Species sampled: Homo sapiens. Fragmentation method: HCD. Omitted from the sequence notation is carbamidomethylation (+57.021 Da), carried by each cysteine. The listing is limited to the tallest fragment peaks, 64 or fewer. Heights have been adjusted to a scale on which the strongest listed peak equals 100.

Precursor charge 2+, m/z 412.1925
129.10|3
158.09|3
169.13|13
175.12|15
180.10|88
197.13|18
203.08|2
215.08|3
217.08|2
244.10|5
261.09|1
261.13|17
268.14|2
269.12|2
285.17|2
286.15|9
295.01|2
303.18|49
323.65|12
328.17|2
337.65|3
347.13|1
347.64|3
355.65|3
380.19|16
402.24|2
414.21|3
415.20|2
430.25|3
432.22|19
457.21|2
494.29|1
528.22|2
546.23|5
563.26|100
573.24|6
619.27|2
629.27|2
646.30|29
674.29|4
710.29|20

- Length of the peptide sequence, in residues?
  The peptide is 6 residues long.

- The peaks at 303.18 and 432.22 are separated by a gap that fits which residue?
  Observed difference: 129.04. Matching residue: glutamate (E). Residue mass: 129.04.

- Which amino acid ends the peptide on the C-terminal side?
  R, that is, arginine.

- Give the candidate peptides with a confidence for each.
  LM(+15.99)MEQR
Match probability: 0.99

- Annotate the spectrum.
  y1-NH3 at 158.09; y1 at 175.12; b2-CH4SO at 197.13; ME internal at 261.09; b2 at 261.13; y2-H2O at 285.17; y2-NH3 at 286.15; y2 at 303.18; y5-CH4SO²⁺ at 323.65; b3-CH4SO at 328.17; y5-NH3²⁺ at 347.13; y5²⁺ at 355.65; precursor-CH4SO²⁺ at 380.19; y3-H2O at 414.21; y3 at 432.22; b4-CH4SO at 457.21; y4-NH3 at 546.23; y4 at 563.26; y5-CH4SO at 646.30; y5 at 710.29

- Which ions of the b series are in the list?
  b2.

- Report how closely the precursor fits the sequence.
  Since the calculated m/z is 412.1937, the error works out to -2.8 ppm.